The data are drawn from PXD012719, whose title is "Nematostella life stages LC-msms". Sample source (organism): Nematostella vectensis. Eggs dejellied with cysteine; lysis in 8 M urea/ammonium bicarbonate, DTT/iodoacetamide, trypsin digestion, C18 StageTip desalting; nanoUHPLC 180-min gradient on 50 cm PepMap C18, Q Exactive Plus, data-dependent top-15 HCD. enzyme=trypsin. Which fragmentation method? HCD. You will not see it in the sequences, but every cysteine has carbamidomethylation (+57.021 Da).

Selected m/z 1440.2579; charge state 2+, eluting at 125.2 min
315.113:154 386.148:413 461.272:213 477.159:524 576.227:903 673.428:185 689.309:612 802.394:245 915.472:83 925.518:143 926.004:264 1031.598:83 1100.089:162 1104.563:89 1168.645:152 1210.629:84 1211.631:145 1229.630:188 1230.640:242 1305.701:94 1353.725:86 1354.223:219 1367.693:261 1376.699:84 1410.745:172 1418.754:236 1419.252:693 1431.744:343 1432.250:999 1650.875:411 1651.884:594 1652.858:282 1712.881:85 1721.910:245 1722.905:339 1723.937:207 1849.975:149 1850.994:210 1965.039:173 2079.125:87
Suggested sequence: [+43.0058]-MACAVLLLDKAPTFHHMQVLVNTVK, probability 0.85
Modifications: carbamylation on the N-terminus
Chemical formula: C128H211N35O34S3
Calculated mass: 2878.5020 Da
Precursor mass error: -0.3 ppm
Share of listed intensity explained: 67%
Cleavages seen: 13 of 24
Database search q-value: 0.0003
From protein: Vitellogenin (NEMVEDRAFT_v1g205229, A7S177)
Position in protein: 632-656
Taxon: Nematostella vectensis
Order not shown by the fragments: M1-A4, P12-F14, M17-V19, L20-V21, N22-K25
Interpreted peaks:
461.272 → y4
673.428 → y6
1031.598 → y9
1168.645 → y10
1305.701 → y11
1650.875 → y14
1721.910 → y15
1849.975 → y16
925.518 → y16++
1965.039 → y17
477.159 → b4
576.227 → b5
689.309 → b6
802.394 → b7
915.472 → b8
1229.630 → b11
1211.631 → b11-H2O
1431.744 → precursor-NH3++
1230.640 → b11 iso1
1432.250 → precursor-NH3++ iso1
1651.884 → y14 iso1
1722.905 → y15 iso1
1850.994 → y16 iso1